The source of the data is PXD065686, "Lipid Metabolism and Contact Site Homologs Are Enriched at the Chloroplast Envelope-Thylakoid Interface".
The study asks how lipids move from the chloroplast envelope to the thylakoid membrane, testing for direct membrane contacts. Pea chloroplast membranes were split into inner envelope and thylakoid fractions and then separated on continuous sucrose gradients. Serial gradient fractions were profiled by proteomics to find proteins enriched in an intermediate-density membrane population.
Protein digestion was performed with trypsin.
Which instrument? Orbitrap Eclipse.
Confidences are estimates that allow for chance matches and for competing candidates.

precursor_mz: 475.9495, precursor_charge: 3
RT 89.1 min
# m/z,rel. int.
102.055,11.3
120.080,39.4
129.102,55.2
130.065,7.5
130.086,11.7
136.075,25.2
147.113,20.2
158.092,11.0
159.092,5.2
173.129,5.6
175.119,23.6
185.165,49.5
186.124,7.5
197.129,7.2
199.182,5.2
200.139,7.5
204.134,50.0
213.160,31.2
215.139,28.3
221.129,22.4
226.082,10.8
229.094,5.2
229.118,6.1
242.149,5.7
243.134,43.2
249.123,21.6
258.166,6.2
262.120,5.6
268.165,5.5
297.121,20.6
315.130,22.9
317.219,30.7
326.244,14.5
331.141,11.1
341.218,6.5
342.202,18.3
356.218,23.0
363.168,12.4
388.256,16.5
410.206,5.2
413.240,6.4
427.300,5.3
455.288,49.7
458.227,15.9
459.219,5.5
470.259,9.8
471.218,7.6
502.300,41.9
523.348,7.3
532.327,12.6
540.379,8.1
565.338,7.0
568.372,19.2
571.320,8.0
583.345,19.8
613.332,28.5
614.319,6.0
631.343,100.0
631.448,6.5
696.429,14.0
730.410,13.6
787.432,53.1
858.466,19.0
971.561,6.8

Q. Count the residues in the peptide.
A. 14 residues long.

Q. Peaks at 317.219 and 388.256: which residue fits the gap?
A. The two peaks differ by 71.037; this matches alanine (A), residue mass 71.037.

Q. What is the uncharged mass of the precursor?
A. 1424.827 Da; that is (m/z − 1.00728) times 3.

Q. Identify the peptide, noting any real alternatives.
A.
- IVLELAGVENALGK: very high

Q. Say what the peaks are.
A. imm(E) 102.06 | y1-H2O 129.10 | y1-NH3 130.09 | y1 147.11 | a2 185.17 | y2-H2O 186.12 | y2 204.13 | b2 213.16 | internal-LE-CO 215.14 | internal-VE 229.12 | internal-LAG 242.15 | internal-LE 243.13 | internal-ENA-H2O 297.12 | internal-ENA 315.13 | y3 317.22 | b3 326.24 | internal-LAGV 341.22 | internal-VLE 342.20 | internal-LEL 356.22 | y4 388.26 | b4 455.29 | y5 502.30 | a5 540.38 | b5 568.37 | y6-H2O 613.33 | y6-NH3 614.32 | y6 631.34 | b7 696.43 | y7 730.41 | y8 787.43 | y9 858.47 | y10 971.56